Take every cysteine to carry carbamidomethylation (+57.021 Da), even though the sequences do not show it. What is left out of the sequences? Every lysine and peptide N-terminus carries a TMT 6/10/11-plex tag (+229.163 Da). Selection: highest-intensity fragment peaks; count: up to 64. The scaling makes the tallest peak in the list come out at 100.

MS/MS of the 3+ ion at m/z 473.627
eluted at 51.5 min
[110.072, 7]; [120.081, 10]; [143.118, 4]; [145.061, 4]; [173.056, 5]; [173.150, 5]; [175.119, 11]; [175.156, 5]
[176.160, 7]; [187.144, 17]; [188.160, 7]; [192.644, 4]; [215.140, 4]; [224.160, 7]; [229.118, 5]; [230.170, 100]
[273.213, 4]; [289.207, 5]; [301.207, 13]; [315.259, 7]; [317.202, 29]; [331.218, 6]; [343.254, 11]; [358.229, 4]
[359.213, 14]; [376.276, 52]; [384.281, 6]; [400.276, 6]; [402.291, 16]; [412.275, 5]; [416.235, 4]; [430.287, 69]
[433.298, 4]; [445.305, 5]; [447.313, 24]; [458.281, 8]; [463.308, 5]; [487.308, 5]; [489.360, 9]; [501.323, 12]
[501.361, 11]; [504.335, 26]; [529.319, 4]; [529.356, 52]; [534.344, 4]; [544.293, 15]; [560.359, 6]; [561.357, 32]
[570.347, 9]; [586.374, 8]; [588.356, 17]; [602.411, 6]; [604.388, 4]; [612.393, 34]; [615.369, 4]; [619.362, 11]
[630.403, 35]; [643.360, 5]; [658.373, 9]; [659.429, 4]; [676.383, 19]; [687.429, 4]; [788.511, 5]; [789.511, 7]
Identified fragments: intact tag (230.170), a1 (315.259), b1 (343.254), y1 (376.276), a2 (402.291), b2-H2O (412.275), b2 (430.287), y2-NH3 (487.308), a3 (501.361), y2 (504.335), b3 (529.356), y3 (619.362), y4-H2O (658.373), y4 (676.383)
Likeliest peptide: LSVLTGDQK
ID confidence: favoured, 80%
Could also be: LSVTLGDQK - outside chance, 15%
These differ by one swap of neighbours.
Precursor neutral mass: 1417.859 Da

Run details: Taxonomy: Mus musculus. Recorded for this sample: material: skeletal muscle. Proteins were subjected to digestion with trypsin. The instrument used was Q Exactive HF.